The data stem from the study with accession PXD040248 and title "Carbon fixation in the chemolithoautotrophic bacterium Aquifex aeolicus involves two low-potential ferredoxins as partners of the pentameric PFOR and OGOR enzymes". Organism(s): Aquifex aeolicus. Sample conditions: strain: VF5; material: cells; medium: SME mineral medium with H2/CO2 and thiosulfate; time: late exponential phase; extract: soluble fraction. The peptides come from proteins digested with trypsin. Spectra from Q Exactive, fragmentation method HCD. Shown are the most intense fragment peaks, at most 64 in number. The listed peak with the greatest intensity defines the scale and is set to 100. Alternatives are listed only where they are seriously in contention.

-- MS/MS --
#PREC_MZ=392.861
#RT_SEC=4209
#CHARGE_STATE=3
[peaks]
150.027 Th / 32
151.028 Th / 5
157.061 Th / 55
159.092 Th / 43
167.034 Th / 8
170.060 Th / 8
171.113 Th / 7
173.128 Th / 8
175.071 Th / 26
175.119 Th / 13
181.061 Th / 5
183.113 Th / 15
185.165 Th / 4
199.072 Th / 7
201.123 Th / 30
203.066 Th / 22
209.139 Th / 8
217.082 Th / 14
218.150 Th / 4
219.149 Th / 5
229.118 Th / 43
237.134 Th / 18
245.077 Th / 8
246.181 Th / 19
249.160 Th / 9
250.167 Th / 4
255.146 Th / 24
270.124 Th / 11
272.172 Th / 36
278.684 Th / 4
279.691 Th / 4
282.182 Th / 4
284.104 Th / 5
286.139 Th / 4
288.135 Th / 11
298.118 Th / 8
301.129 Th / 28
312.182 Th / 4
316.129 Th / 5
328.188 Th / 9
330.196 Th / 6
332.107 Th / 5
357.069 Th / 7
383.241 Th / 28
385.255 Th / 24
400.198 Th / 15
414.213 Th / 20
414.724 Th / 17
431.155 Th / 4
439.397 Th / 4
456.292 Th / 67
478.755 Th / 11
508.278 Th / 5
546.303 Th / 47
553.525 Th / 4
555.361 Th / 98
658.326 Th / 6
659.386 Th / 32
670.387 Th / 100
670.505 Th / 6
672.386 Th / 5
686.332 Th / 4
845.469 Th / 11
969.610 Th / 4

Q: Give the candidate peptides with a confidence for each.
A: SDEWIYHVK
Posterior probability: 0.99
Other possibilities: none found

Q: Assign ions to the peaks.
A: {"246.181": "y2", "383.241": "y3", "546.303": "y4", "659.386": "y5", "330.196": "y5^2+", "845.469": "y6", "203.066": "b2", "332.107": "b3", "414.724": "y6-17^2+", "478.755": "y7-18^2+", "175.071": "a2", "400.198": "int YHV", "414.213": "int IYH", "431.155": "int DEW", "159.092": "Imm-W"}
Probably mixed in: IDVAIPR (2+, m/z 392.24): y1 175.119, b2 229.118, y2 272.172, b3 328.188, y3 385.255, y4 456.292, y5 555.361, y6 670.387